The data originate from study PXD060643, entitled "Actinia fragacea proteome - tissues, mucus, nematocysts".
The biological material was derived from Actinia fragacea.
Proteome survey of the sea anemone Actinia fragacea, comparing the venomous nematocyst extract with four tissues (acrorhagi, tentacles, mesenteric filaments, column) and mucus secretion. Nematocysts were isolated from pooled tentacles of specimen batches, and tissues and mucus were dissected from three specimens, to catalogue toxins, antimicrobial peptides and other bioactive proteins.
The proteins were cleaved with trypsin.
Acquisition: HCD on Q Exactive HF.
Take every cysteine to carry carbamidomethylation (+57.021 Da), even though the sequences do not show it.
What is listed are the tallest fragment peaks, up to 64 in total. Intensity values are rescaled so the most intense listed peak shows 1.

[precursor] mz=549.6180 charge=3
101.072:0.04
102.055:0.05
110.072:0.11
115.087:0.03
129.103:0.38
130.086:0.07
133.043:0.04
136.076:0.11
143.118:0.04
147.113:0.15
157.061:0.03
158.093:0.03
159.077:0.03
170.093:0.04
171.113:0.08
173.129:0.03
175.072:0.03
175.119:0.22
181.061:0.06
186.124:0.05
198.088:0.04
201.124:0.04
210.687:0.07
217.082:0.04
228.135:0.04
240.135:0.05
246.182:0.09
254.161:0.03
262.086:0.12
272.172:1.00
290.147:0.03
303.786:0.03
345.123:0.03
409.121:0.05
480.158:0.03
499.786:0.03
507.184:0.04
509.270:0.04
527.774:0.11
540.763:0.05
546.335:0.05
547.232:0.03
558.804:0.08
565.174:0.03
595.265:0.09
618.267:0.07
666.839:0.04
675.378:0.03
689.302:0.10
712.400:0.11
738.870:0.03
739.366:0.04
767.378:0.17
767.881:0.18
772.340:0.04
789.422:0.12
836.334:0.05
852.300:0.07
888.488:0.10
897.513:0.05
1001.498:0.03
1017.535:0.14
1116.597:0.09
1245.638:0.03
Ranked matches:
- IGGSSEVEVNEKKDR: 99%
Modifications: none
Formula: C67H115N21O27
Error: +3.1 ppm
Cleavages seen: 13 of 14
Measured neutral mass: 1645.832 Da
Fragment matches: 102.06 (E immonium) | 143.12 (a2) | 158.09 (y1-NH3) | 171.11 (b2) | 175.12 (y1) | 228.14 (b3) | 290.15 (y2) | 509.27 (y8^2+) | 546.34 (y4) | 558.80 (y9^2+) | 666.84 (y11^2+) | 675.38 (y5) | 738.87 (y13^2+) | 739.37 (y13^2+ 13C) | 767.38 (y14^2+) | 767.88 (y14^2+ 13C) | 789.42 (y6) | 888.49 (y7) | 1017.54 (y8) | 1116.60 (y9) | 1245.64 (y10)
Further peaks fit a co-eluting peptide: NM[+15.9949]M[+15.9949]AACDPR (2+, m/z 549.21): 262.09 (b2) | 272.17 (y2) | 409.12 (b3) | 480.16 (b4) | 547.23 (y4) | 618.27 (y5) | 689.30 (y6) | 836.33 (y7)